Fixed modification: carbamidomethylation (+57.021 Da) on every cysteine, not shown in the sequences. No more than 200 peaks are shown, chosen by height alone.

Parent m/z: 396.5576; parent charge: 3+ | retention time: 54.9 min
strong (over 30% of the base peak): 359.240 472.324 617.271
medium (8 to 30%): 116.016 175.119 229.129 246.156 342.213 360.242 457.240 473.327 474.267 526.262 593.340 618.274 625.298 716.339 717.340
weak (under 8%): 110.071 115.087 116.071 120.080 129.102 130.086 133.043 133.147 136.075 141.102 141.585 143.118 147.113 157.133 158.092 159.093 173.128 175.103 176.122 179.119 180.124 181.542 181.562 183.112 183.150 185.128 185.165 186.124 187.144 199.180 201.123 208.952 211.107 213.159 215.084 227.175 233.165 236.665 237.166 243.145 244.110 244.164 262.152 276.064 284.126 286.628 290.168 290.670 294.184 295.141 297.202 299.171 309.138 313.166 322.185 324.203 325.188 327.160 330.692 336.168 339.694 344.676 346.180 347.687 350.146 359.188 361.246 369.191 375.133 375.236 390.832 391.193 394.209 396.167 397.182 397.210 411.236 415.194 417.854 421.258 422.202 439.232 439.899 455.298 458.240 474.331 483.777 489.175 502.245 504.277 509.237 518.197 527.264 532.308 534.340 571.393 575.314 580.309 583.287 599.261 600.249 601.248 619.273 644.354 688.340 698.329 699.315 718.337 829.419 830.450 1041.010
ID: KNVDCVLLAR
Confidence: confident
Molecular formula: C50H90N16O15S | Monoisotopic mass: 1186.6492 Da | Share of listed intensity explained: 66% | Protein's organism: Mus musculus | Peptide ends: one end was not made by the enzyme
Peak identities: 133.043 -> immonium C(cam); 157.133 -> LA-28 internal; 158.092 -> y1-17; 175.119 -> y1; 176.122 -> y1 13C; 180.124 -> y3^2; 185.128 -> LA internal; 185.165 -> VL-28 internal; 199.180 -> LL-28 internal; 213.159 -> VL internal; 227.175 -> LL internal; 229.129 -> y2-17; 236.665 -> y4^2; 237.166 -> y4^2 13C; 243.145 -> b2; 246.156 -> y2; 276.064 -> DC internal; 309.138 -> b5^2; 324.203 -> b3-18; 325.188 -> b3-17; 342.213 -> b3; 359.240 -> y3; 360.242 -> y3 13C; 361.246 -> y3 13C2; 375.133 -> VDC internal; 439.232 -> b4-18; 455.298 -> y4-17; 457.240 -> b4; 458.240 -> b4 13C; 472.324 -> y4; 473.327 -> y4 13C; 474.331 -> y4 13C2; 489.175 -> NVDC internal; 571.393 -> y5; 599.261 -> b5-18; 600.249 -> b5-17; 601.248 -> b5-17 13C; 617.271 -> b5; 618.274 -> b5 13C; 619.273 -> b5 13C2; 688.340 -> a6; 698.329 -> b6-18; 699.315 -> b6-17; 716.339 -> b6; 717.340 -> b6 13C; 829.419 -> b7

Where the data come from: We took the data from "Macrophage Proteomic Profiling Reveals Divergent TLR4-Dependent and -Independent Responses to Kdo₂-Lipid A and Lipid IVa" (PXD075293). Biological source: Mus musculus. Recorded for this sample: strain: immortalized bone-marrow-derived macrophages (iBMDM); material: cells; genotype: wild type; treatment: Pam3CSK4 priming then transfected Kdo2-lipid A (double stimulation); time: 6 h priming then 24 h transfection. Digestion: trypsin. Instrument: LTQ Orbitrap Elite, HCD.